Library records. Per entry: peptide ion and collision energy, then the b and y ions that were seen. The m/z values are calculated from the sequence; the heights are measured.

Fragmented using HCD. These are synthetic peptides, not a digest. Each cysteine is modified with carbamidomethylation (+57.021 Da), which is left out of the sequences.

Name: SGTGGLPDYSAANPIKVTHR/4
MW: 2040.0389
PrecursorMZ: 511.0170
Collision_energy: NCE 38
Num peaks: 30
145.061 135 b(2)
175.119 561 y(1)
207.116 19 y(3)++
246.108 85 b(3)
303.130 35 b(4)
312.178 175 y(2)
320.698 94 y(5)++
322.194 19 y(8)+++
360.151 211 b(5)
377.240 61 y(6)++
413.226 544 y(3)
425.767 797 y(7)++
473.235 252 b(6)
482.788 335 y(8)++
512.294 687 y(4)
518.307 383 y(9)++
523.611 88 y(14)+++
553.825 590 y(10)++
597.341 874 y(11)++
640.389 802 y(5)
678.873 310 y(12)++
685.315 73 b(8)
736.386 241 y(13)++
753.473 166 y(6)
784.913 133 y(14)++
850.526 999 y(7)
964.569 183 y(8)
1035.606 119 y(9)
1106.643 39 y(10)
1193.675 43 y(11)

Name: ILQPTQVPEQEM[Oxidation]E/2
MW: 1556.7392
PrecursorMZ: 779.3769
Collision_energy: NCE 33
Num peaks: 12
148.060 137 y(1)
227.175 209 b(2)
295.096 414 y(2)
355.234 248 b(3)
424.138 78 y(3)
552.197 97 y(4)
553.334 49 b(5)
681.393 75 b(6)
778.292 999 y(6)
780.461 198 b(7)
877.361 130 y(7)
1203.520 44 y(10)

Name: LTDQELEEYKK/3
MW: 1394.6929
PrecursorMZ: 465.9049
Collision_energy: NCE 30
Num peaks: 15
147.113 471 y(1)
215.139 379 b(2)
275.208 206 y(2)
284.160 56 y(4)++
438.271 271 y(3)
458.225 85 b(4)
533.774 275 y(8)++
567.314 322 y(4)
587.267 201 b(5)
591.288 729 y(9)++
641.812 999 y(10)++
696.356 612 y(5)
809.440 506 y(6)
938.483 455 y(7)
1066.542 171 y(8)

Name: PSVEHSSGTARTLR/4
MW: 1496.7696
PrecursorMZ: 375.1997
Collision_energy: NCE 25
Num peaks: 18
175.119 54 y(1)
185.092 51 b(2)
275.635 200 b(5)++
284.160 34 b(3)
319.151 48 b(6)++
362.532 205 y(10)+++
387.733 93 y(7)++
389.251 17 y(3)
405.546 152 y(11)+++
413.203 101 b(4)
431.249 339 y(8)++
438.569 187 y(12)+++
441.893 17 b(13)+++
467.580 999 y(13)+++
474.765 735 y(9)++
543.294 238 y(10)++
550.262 29 b(5)
607.815 330 y(11)++

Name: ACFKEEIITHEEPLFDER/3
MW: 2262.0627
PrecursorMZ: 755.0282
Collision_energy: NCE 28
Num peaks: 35
175.119 129 y(1)
232.075 412 b(2)
304.162 999 y(2)
379.143 84 b(3)
388.701 50 y(6)++
419.188 53 y(3)
507.238 25 b(4)
566.257 62 y(4)
586.273 321 y(9)++
615.303 146 b(10)++
636.281 73 b(5)
636.796 175 y(10)++
679.341 22 y(5)
679.824 298 b(11)++
693.338 76 y(11)++
744.345 455 b(12)++
749.880 91 y(12)++
765.324 132 b(6)
776.394 802 y(6)
792.872 50 b(13)++
814.402 84 y(13)++
849.414 24 b(14)++
878.408 201 b(7)
878.923 286 y(14)++
905.436 430 y(7)
942.971 286 y(15)++
980.461 340 b(16)++
991.492 128 b(8)
1016.505 381 y(16)++
1034.479 392 y(8)
1092.539 139 b(9)
1171.538 171 y(9)
1272.585 113 y(10)
1385.670 24 y(11)
1487.683 28 b(12)

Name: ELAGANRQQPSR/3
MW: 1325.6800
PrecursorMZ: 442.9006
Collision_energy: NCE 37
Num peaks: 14
175.119 224 y(1)
243.134 28 b(2)
244.135 32 y(4)++
262.151 31 y(2)
308.164 32 y(5)++
359.204 287 y(3)
386.215 39 y(6)++
443.236 185 y(7)++
478.755 173 y(8)++
487.262 78 y(4)
507.265 750 y(9)++
542.784 999 y(10)++
599.326 54 y(11)++
615.321 91 y(5)

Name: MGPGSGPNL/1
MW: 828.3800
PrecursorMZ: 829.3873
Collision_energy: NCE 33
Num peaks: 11
246.145 102 y(2)
286.122 102 b(3)
343.143 66 b(4)
343.198 658 y(3)
400.219 345 y(4)
430.175 70 b(5)
487.197 53 b(6)
487.251 80 y(5)
544.273 54 y(6)
641.325 999 y(7)
698.347 202 y(8)

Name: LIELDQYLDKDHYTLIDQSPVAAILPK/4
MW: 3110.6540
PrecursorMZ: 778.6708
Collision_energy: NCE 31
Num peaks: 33
147.113 39 y(1)
227.175 328 b(2)
244.166 414 y(2)
356.218 184 b(3)
357.250 131 y(3)
404.768 976 y(8)++
448.284 89 y(9)++
469.302 29 b(4)
470.334 57 y(4)
541.371 142 y(5)
583.289 14 b(14)+++
584.329 57 b(5)
612.408 504 y(6)
620.984 16 b(15)+++
697.021 61 b(17)+++
708.716 28 y(19)+++
711.476 223 y(7)
742.375 48 b(12)++
746.411 18 y(20)+++
768.718 43 b(19)+++
808.529 999 y(8)
823.907 53 b(13)++
874.430 180 b(14)++
875.451 144 b(7)
895.561 146 y(9)
930.973 234 b(15)++
956.839 40 b(25)+++
987.515 215 b(16)++
1045.028 352 b(17)++
1103.562 29 b(9)
1109.057 134 b(18)++
1152.573 108 b(19)++
1346.684 18 b(11)

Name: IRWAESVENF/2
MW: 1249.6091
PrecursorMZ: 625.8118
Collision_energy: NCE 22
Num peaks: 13
166.086 769 y(1)
270.192 51 b(2)
280.129 291 y(2)
409.172 139 y(3)
421.730 59 b(7)++
486.251 92 b(8)++
527.309 101 b(4)
543.272 299 b(9)++
656.352 185 b(5)
743.383 217 b(6)
842.452 570 b(7)
971.495 999 b(8)
1085.537 345 b(9)

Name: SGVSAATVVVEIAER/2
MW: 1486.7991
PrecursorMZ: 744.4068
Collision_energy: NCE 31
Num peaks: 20
145.061 36 b(2)
175.119 148 y(1)
244.129 248 b(3)
304.162 67 y(2)
331.161 167 b(4)
375.199 133 y(3)
402.198 148 b(5)
473.235 139 b(6)
488.283 176 y(4)
574.283 65 b(7)
617.325 244 y(5)
673.352 50 b(8)
716.394 476 y(6)
772.420 37 b(9)
815.462 999 y(7)
914.531 533 y(8)
1015.578 864 y(9)
1086.615 691 y(10)
1157.652 253 y(11)
1244.684 346 y(12)

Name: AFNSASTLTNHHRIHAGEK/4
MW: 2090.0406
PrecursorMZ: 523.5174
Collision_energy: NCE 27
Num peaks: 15
147.113 286 y(1)
219.113 358 b(2)
517.599 244 b(14)+++
534.282 354 y(14)+++
557.961 319 y(15)+++
586.964 507 b(16)+++
586.971 507 y(16)+++
624.986 781 y(17)+++
650.337 350 y(11)++
706.879 353 y(12)++
757.403 402 y(13)++
800.919 999 y(14)++
836.437 741 y(15)++
879.943 251 b(16)++
879.953 251 y(16)++

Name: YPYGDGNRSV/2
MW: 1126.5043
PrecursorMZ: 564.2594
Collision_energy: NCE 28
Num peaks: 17
118.086 4 y(1)
205.118 9 y(2)
261.123 225 b(2)
361.219 5 y(3)
424.187 57 b(3)
434.201 71 y(8)++
462.204 8 b(8)++
475.262 7 y(4)
481.208 15 b(4)
482.728 999 y(9)++
505.720 13 b(9)++
532.284 126 y(5)
596.235 26 b(5)
647.311 73 y(6)
704.332 470 y(7)
867.396 597 y(8)
964.448 152 y(9)

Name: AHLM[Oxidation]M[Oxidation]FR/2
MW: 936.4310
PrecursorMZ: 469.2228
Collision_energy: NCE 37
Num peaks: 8
175.119 169 y(1)
209.103 999 b(2)
235.115 5 b(4)++
322.187 194 y(2)
433.704 41 y(6)++
469.223 37 y(3)
616.258 39 y(4)
729.342 50 y(5)